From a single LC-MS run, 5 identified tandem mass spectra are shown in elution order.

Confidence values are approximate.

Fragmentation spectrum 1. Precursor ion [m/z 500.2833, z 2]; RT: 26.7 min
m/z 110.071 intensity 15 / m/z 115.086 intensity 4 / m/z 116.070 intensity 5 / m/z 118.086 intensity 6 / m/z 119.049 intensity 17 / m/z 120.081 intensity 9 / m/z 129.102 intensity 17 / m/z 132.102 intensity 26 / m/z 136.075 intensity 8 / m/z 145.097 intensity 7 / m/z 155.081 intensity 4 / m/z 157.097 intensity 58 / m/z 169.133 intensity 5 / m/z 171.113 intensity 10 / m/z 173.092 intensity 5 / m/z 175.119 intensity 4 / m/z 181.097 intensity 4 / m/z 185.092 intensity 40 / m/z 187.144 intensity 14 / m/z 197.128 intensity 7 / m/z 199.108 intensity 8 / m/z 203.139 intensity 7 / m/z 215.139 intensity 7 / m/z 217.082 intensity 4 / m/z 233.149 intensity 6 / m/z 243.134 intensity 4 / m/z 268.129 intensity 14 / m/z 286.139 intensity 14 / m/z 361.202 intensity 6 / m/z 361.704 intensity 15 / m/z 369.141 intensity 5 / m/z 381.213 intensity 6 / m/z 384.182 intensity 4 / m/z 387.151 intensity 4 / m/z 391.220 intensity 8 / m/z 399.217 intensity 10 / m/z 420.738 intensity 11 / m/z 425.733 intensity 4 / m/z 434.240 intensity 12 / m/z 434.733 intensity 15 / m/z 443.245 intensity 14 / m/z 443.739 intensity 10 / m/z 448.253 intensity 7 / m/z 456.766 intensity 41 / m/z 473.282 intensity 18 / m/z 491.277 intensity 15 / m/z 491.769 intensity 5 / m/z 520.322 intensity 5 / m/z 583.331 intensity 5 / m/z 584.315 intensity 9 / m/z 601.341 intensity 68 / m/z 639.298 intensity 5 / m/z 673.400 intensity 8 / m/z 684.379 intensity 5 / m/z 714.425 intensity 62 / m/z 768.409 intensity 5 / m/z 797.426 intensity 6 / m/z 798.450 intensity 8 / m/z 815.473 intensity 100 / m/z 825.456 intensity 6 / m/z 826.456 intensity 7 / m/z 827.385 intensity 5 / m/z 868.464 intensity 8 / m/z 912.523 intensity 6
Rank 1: SPTLQRNAL 99%
Annotation:
m/z 110.071 intensity 15 ann ? / m/z 115.086 intensity 4 ann ? / m/z 116.070 intensity 5 ann ? / m/z 118.086 intensity 6 ann ? / m/z 119.049 intensity 17 ann ? / m/z 120.081 intensity 9 ann ? / m/z 129.102 intensity 17 ann ? / m/z 132.102 intensity 26 ann y1 / m/z 136.075 intensity 8 ann ? / m/z 145.097 intensity 7 ann ? / m/z 155.081 intensity 4 ann ? / m/z 157.097 intensity 58 ann a2 / m/z 169.133 intensity 5 ann ? / m/z 171.113 intensity 10 ann internal PT-CO / m/z 173.092 intensity 5 ann ? / m/z 175.119 intensity 4 ann ? / m/z 181.097 intensity 4 ann internal PT-H2O / m/z 185.092 intensity 40 ann b2 / m/z 187.144 intensity 14 ann internal TL-CO / m/z 197.128 intensity 7 ann internal TL-H2O / m/z 199.108 intensity 8 ann internal PT / m/z 203.139 intensity 7 ann y2 / m/z 215.139 intensity 7 ann internal TL / m/z 217.082 intensity 4 ann ? / m/z 233.149 intensity 6 ann ? / m/z 243.134 intensity 4 ann ? / m/z 268.129 intensity 14 ann b3-H2O / m/z 286.139 intensity 14 ann b3 / m/z 361.202 intensity 6 ann ? / m/z 361.704 intensity 15 ann ? / m/z 369.141 intensity 5 ann ? / m/z 381.213 intensity 6 ann b4-H2O / m/z 384.182 intensity 4 ann ? / m/z 387.151 intensity 4 ann ? / m/z 391.220 intensity 8 ann ? / m/z 399.217 intensity 10 ann ? / m/z 420.738 intensity 11 ann ? / m/z 425.733 intensity 4 ann b8-H2O 2+ / m/z 434.240 intensity 12 ann ? / m/z 434.733 intensity 15 ann b8 2+ / m/z 443.245 intensity 14 ann ? / m/z 443.739 intensity 10 ann ? / m/z 448.253 intensity 7 ann y8-NH3 2+ / m/z 456.766 intensity 41 ann y8 2+ / m/z 473.282 intensity 18 ann y4 / m/z 491.277 intensity 15 ann prec-H2O 2+ / m/z 491.769 intensity 5 ann prec-NH3 2+ / m/z 520.322 intensity 5 ann ? / m/z 583.331 intensity 5 ann ? / m/z 584.315 intensity 9 ann y5-NH3 / m/z 601.341 intensity 68 ann y5 / m/z 639.298 intensity 5 ann ? / m/z 673.400 intensity 8 ann ? / m/z 684.379 intensity 5 ann ? / m/z 714.425 intensity 62 ann y6 / m/z 768.409 intensity 5 ann ? / m/z 797.426 intensity 6 ann b7 / m/z 798.450 intensity 8 ann y7-NH3 / m/z 815.473 intensity 100 ann y7 / m/z 825.456 intensity 6 ann ? / m/z 826.456 intensity 7 ann ? / m/z 827.385 intensity 5 ann ? / m/z 868.464 intensity 8 ann b8 / m/z 912.523 intensity 6 ann y8

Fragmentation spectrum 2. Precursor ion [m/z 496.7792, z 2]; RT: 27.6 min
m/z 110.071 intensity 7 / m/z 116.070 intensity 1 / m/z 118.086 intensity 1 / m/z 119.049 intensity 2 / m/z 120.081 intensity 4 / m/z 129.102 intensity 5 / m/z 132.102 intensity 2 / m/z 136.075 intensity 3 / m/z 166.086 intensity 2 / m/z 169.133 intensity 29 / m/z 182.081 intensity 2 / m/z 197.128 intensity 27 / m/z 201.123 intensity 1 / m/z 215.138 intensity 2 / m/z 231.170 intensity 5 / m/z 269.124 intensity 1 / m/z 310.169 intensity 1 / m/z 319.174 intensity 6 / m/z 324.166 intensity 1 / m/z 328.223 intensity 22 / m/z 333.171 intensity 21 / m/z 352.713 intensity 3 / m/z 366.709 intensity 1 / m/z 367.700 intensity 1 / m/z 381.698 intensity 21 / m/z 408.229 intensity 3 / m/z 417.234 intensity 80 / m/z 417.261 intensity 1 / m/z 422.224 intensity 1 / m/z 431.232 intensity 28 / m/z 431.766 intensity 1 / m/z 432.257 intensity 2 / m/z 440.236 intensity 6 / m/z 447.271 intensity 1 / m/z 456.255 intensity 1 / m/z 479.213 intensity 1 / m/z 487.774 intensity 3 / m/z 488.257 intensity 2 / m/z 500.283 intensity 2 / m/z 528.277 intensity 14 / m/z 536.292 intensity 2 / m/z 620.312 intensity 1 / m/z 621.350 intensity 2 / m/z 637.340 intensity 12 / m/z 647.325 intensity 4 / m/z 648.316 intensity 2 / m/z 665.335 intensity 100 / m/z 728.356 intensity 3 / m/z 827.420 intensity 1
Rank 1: ERLEHPVL 99%
Annotation:
m/z 110.071 intensity 7 ann immonium H / m/z 116.070 intensity 1 ann ? / m/z 118.086 intensity 1 ann ? / m/z 119.049 intensity 2 ann ? / m/z 120.081 intensity 4 ann ? / m/z 129.102 intensity 5 ann ? / m/z 132.102 intensity 2 ann y1 / m/z 136.075 intensity 3 ann ? / m/z 166.086 intensity 2 ann ? / m/z 169.133 intensity 29 ann internal PV-CO / m/z 182.081 intensity 2 ann ? / m/z 197.128 intensity 27 ann internal PV / m/z 201.123 intensity 1 ann ? / m/z 215.138 intensity 2 ann ? / m/z 231.170 intensity 5 ann y2 / m/z 269.124 intensity 1 ann b2-NH3 / m/z 310.169 intensity 1 ann ? / m/z 319.174 intensity 6 ann ? / m/z 324.166 intensity 1 ann b5-H2O 2+ / m/z 328.223 intensity 22 ann y3 / m/z 333.171 intensity 21 ann b5 2+ / m/z 352.713 intensity 3 ann ? / m/z 366.709 intensity 1 ann ? / m/z 367.700 intensity 1 ann ? / m/z 381.698 intensity 21 ann b6 2+ / m/z 408.229 intensity 3 ann ? / m/z 417.234 intensity 80 ann ? / m/z 417.261 intensity 1 ann ? / m/z 422.224 intensity 1 ann b7-H2O 2+ / m/z 431.232 intensity 28 ann b7 2+ / m/z 431.766 intensity 1 ann ? / m/z 432.257 intensity 2 ann y7 2+ / m/z 440.236 intensity 6 ann ? / m/z 447.271 intensity 1 ann y4-H2O / m/z 456.255 intensity 1 ann ? / m/z 479.213 intensity 1 ann ? / m/z 487.774 intensity 3 ann prec-H2O 2+ / m/z 488.257 intensity 2 ann ? / m/z 500.283 intensity 2 ann a4 / m/z 528.277 intensity 14 ann b4 / m/z 536.292 intensity 2 ann internal RLEH / m/z 620.312 intensity 1 ann ? / m/z 621.350 intensity 2 ann ? / m/z 637.340 intensity 12 ann a5 / m/z 647.325 intensity 4 ann b5-H2O / m/z 648.316 intensity 2 ann ? / m/z 665.335 intensity 100 ann b5 / m/z 728.356 intensity 3 ann ? / m/z 827.420 intensity 1 ann ?

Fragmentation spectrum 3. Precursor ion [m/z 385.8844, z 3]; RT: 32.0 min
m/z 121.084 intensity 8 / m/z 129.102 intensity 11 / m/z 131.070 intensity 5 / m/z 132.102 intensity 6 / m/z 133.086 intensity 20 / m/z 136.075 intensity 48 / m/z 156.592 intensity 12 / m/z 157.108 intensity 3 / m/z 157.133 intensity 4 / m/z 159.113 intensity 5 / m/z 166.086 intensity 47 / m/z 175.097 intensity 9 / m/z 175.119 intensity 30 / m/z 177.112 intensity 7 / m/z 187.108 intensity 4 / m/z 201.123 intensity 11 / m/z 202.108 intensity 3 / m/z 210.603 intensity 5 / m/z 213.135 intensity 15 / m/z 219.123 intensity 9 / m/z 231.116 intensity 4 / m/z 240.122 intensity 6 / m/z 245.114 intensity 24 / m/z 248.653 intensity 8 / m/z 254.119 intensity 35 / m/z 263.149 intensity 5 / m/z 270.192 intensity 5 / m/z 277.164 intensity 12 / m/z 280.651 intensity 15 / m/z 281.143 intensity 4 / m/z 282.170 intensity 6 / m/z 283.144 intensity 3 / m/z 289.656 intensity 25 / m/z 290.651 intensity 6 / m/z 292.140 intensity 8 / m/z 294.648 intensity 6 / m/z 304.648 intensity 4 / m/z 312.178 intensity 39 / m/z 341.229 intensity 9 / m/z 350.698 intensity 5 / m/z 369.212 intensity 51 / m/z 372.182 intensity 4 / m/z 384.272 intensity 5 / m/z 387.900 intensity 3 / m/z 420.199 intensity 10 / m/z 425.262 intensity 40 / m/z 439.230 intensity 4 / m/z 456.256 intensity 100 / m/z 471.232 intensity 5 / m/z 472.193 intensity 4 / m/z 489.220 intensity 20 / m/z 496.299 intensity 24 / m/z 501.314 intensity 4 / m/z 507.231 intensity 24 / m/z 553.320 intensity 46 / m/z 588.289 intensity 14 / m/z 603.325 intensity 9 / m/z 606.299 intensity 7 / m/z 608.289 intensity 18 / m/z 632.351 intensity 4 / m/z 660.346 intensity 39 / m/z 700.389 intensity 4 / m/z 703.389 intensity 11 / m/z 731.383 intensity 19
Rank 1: RLADFGALHR 99%
Annotation:
m/z 121.084 intensity 8 ann ? / m/z 129.102 intensity 11 ann ? / m/z 131.070 intensity 5 ann ? / m/z 132.102 intensity 6 ann ? / m/z 133.086 intensity 20 ann ? / m/z 136.075 intensity 48 ann ? / m/z 156.592 intensity 12 ann y2 2+ / m/z 157.108 intensity 3 ann y1-H2O / m/z 157.133 intensity 4 ann ? / m/z 159.113 intensity 5 ann ? / m/z 166.086 intensity 47 ann ? / m/z 175.097 intensity 9 ann ? / m/z 175.119 intensity 30 ann y1 / m/z 177.112 intensity 7 ann ? / m/z 187.108 intensity 4 ann ? / m/z 201.123 intensity 11 ann ? / m/z 202.108 intensity 3 ann ? / m/z 210.603 intensity 5 ann ? / m/z 213.135 intensity 15 ann y3 2+ / m/z 219.123 intensity 9 ann ? / m/z 231.116 intensity 4 ann ? / m/z 240.122 intensity 6 ann ? / m/z 245.114 intensity 24 ann ? / m/z 248.653 intensity 8 ann y4 2+ / m/z 254.119 intensity 35 ann ? / m/z 263.149 intensity 5 ann ? / m/z 270.192 intensity 5 ann b2 / m/z 277.164 intensity 12 ann y5 2+ / m/z 280.651 intensity 15 ann ? / m/z 281.143 intensity 4 ann ? / m/z 282.170 intensity 6 ann ? / m/z 283.144 intensity 3 ann ? / m/z 289.656 intensity 25 ann ? / m/z 290.651 intensity 6 ann ? / m/z 292.140 intensity 8 ann ? / m/z 294.648 intensity 6 ann ? / m/z 304.648 intensity 4 ann ? / m/z 312.178 intensity 39 ann y2 / m/z 341.229 intensity 9 ann b3 / m/z 350.698 intensity 5 ann y6 2+ / m/z 369.212 intensity 51 ann ? / m/z 372.182 intensity 4 ann ? / m/z 384.272 intensity 5 ann ? / m/z 387.900 intensity 3 ann ? / m/z 420.199 intensity 10 ann ? / m/z 425.262 intensity 40 ann y3 / m/z 439.230 intensity 4 ann b4-NH3 / m/z 456.256 intensity 100 ann b4 / m/z 471.232 intensity 5 ann ? / m/z 472.193 intensity 4 ann ? / m/z 489.220 intensity 20 ann ? / m/z 496.299 intensity 24 ann y4 / m/z 501.314 intensity 4 ann ? / m/z 507.231 intensity 24 ann ? / m/z 553.320 intensity 46 ann y5 / m/z 588.289 intensity 14 ann ? / m/z 603.325 intensity 9 ann b5 / m/z 606.299 intensity 7 ann ? / m/z 608.289 intensity 18 ann ? / m/z 632.351 intensity 4 ann a6 / m/z 660.346 intensity 39 ann b6 / m/z 700.389 intensity 4 ann y6 / m/z 703.389 intensity 11 ann a7 / m/z 731.383 intensity 19 ann b7

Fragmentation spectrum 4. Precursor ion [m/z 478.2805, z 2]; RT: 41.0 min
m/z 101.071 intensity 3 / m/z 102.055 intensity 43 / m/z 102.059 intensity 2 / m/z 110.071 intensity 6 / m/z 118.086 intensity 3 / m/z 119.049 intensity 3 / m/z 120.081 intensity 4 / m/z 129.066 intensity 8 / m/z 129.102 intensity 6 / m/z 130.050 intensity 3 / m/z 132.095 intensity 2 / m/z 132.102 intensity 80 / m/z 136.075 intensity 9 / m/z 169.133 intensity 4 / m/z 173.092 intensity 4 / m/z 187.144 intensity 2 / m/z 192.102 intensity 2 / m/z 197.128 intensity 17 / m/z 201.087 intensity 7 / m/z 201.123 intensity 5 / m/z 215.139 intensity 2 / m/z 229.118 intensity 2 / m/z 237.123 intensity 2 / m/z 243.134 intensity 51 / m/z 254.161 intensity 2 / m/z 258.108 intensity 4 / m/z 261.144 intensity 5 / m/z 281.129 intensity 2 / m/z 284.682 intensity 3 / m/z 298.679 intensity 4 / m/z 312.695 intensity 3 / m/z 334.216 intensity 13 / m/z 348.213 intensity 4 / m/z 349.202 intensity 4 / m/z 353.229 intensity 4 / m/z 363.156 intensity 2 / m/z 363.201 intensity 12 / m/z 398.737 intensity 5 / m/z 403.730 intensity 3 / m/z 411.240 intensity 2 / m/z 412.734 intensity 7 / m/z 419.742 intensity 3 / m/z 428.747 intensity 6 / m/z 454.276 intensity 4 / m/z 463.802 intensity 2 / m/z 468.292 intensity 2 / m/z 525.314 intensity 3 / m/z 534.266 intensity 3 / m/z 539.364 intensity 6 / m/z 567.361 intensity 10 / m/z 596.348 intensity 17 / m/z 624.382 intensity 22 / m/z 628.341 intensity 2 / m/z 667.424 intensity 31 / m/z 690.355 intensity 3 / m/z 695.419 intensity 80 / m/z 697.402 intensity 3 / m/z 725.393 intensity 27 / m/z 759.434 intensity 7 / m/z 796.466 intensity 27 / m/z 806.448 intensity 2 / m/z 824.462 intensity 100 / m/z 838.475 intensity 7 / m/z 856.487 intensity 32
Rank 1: VPRTIGAEL 99%
Annotation:
m/z 101.071 intensity 3 ann internal GA-CO / m/z 102.055 intensity 43 ann immonium E / m/z 102.059 intensity 2 ann ? / m/z 110.071 intensity 6 ann ? / m/z 118.086 intensity 3 ann ? / m/z 119.049 intensity 3 ann ? / m/z 120.081 intensity 4 ann ? / m/z 129.066 intensity 8 ann internal GA / m/z 129.102 intensity 6 ann ? / m/z 130.050 intensity 3 ann ? / m/z 132.095 intensity 2 ann ? / m/z 132.102 intensity 80 ann y1 / m/z 136.075 intensity 9 ann ? / m/z 169.133 intensity 4 ann a2 / m/z 173.092 intensity 4 ann internal AE-CO / m/z 187.144 intensity 2 ann internal TI-CO / m/z 192.102 intensity 2 ann ? / m/z 197.128 intensity 17 ann b2 / m/z 201.087 intensity 7 ann internal AE / m/z 201.123 intensity 5 ann ? / m/z 215.139 intensity 2 ann internal TI / m/z 229.118 intensity 2 ann ? / m/z 237.123 intensity 2 ann ? / m/z 243.134 intensity 51 ann y2-H2O / m/z 254.161 intensity 2 ann internal PR / m/z 258.108 intensity 4 ann internal GAE / m/z 261.144 intensity 5 ann y2 / m/z 281.129 intensity 2 ann ? / m/z 284.682 intensity 3 ann ? / m/z 298.679 intensity 4 ann ? / m/z 312.695 intensity 3 ann b6 2+ / m/z 334.216 intensity 13 ann ? / m/z 348.213 intensity 4 ann b7 2+ / m/z 349.202 intensity 4 ann ? / m/z 353.229 intensity 4 ann b3 / m/z 363.156 intensity 2 ann ? / m/z 363.201 intensity 12 ann ? / m/z 398.737 intensity 5 ann ? / m/z 403.730 intensity 3 ann b8-H2O 2+ / m/z 411.240 intensity 2 ann ? / m/z 412.734 intensity 7 ann b8 2+ / m/z 419.742 intensity 3 ann y8-H2O 2+ / m/z 428.747 intensity 6 ann y8 2+ / m/z 454.276 intensity 4 ann b4 / m/z 463.802 intensity 2 ann ? / m/z 468.292 intensity 2 ann internal PRTI / m/z 525.314 intensity 3 ann internal PRTIG / m/z 534.266 intensity 3 ann ? / m/z 539.364 intensity 6 ann a5 / m/z 567.361 intensity 10 ann b5 / m/z 596.348 intensity 17 ann internal PRTIGA / m/z 624.382 intensity 22 ann b6 / m/z 628.341 intensity 2 ann ? / m/z 667.424 intensity 31 ann a7 / m/z 690.355 intensity 3 ann ? / m/z 695.419 intensity 80 ann b7 / m/z 697.402 intensity 3 ann ? / m/z 725.393 intensity 27 ann ? / m/z 759.434 intensity 7 ann y7 / m/z 796.466 intensity 27 ann a8 / m/z 806.448 intensity 2 ann b8-H2O / m/z 824.462 intensity 100 ann b8 / m/z 838.475 intensity 7 ann y8-H2O / m/z 856.487 intensity 32 ann y8

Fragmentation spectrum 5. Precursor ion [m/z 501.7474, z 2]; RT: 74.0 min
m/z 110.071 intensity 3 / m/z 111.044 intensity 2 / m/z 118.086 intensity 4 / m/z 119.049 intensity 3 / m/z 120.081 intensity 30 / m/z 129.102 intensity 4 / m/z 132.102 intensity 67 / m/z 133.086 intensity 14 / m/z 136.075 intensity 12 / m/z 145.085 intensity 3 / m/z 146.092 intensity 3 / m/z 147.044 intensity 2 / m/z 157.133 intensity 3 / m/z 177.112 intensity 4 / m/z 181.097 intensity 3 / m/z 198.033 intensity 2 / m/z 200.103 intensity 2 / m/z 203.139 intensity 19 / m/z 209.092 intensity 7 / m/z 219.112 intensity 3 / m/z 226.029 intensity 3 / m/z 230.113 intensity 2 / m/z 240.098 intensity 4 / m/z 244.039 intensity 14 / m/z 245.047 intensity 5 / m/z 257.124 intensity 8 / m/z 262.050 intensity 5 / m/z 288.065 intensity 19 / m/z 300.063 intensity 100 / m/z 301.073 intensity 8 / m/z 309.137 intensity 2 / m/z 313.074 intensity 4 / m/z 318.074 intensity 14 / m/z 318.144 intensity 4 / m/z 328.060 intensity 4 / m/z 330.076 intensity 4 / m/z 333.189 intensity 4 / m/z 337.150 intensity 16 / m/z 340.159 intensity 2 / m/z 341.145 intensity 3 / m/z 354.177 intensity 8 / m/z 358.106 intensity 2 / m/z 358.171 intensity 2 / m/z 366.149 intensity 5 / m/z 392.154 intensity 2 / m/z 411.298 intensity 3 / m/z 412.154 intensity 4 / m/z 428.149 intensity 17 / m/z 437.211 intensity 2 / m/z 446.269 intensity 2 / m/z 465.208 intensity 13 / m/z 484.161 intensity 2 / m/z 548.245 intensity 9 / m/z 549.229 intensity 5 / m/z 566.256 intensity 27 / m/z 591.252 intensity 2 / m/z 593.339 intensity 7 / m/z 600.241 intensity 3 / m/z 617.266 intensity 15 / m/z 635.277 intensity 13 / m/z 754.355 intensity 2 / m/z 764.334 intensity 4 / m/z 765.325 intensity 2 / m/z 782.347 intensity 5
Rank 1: (pyro)-QPQQTSFAL 99%
Annotation:
m/z 110.071 intensity 3 ann ? / m/z 111.044 intensity 2 ann ? / m/z 118.086 intensity 4 ann ? / m/z 119.049 intensity 3 ann ? / m/z 120.081 intensity 30 ann immonium F / m/z 129.102 intensity 4 ann ? / m/z 132.102 intensity 67 ann y1 / m/z 133.086 intensity 14 ann ? / m/z 136.075 intensity 12 ann ? / m/z 145.085 intensity 3 ann ? / m/z 146.092 intensity 3 ann ? / m/z 147.044 intensity 2 ann ? / m/z 157.133 intensity 3 ann ? / m/z 177.112 intensity 4 ann ? / m/z 181.097 intensity 3 ann a2 / m/z 198.033 intensity 2 ann ? / m/z 200.103 intensity 2 ann ? / m/z 203.139 intensity 19 ann y2 / m/z 209.092 intensity 7 ann b2 / m/z 219.112 intensity 3 ann ? / m/z 226.029 intensity 3 ann ? / m/z 230.113 intensity 2 ann ? / m/z 240.098 intensity 4 ann ? / m/z 244.039 intensity 14 ann ? / m/z 245.047 intensity 5 ann ? / m/z 257.124 intensity 8 ann ? / m/z 262.050 intensity 5 ann ? / m/z 288.065 intensity 19 ann ? / m/z 300.063 intensity 100 ann ? / m/z 301.073 intensity 8 ann ? / m/z 309.137 intensity 2 ann ? / m/z 313.074 intensity 4 ann ? / m/z 318.074 intensity 14 ann ? / m/z 318.144 intensity 4 ann ? / m/z 328.060 intensity 4 ann ? / m/z 330.076 intensity 4 ann ? / m/z 333.189 intensity 4 ann ? / m/z 337.150 intensity 16 ann b3 / m/z 340.159 intensity 2 ann internal QQT-H2O / m/z 341.145 intensity 3 ann ? / m/z 354.177 intensity 8 ann internal PQQ / m/z 358.106 intensity 2 ann ? / m/z 358.171 intensity 2 ann internal QQT / m/z 366.149 intensity 5 ann ? / m/z 392.154 intensity 2 ann ? / m/z 411.298 intensity 3 ann ? / m/z 412.154 intensity 4 ann ? / m/z 428.149 intensity 17 ann ? / m/z 437.211 intensity 2 ann a4 / m/z 446.269 intensity 2 ann ? / m/z 465.208 intensity 13 ann b4 / m/z 484.161 intensity 2 ann ? / m/z 548.245 intensity 9 ann b5-H2O / m/z 549.229 intensity 5 ann b5-NH3 / m/z 566.256 intensity 27 ann b5 / m/z 591.252 intensity 2 ann ? / m/z 593.339 intensity 7 ann ? / m/z 600.241 intensity 3 ann ? / m/z 617.266 intensity 15 ann ? / m/z 635.277 intensity 13 ann b6-H2O / m/z 754.355 intensity 2 ann ? / m/z 764.334 intensity 4 ann ? / m/z 765.325 intensity 2 ann ? / m/z 782.347 intensity 5 ann b7-H2O

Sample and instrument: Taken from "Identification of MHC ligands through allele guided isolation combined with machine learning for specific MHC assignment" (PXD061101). Source organism: Homo sapiens. The study tests how the acetonitrile concentration used to elute MHC class I ligands from C18 cartridges changes which ligands are recovered, including modified peptides and allele-specific ligands. Immunoprecipitated MHC eluates from one cell line lysate were split and eluted with 5%, 20%, 35%, 50% acetonitrile or a sequential mix. The data also support a new MHC class I ligand prediction algorithm. Experimental condition: strain: LP-1; material: cell line MHC class I immunopeptides; extract: 20% acetonitrile C18 elution. The peptides were analyzed without enzymatic digestion. The peptide ions were fragmented by HCD; the mass spectrometer was Q Exactive.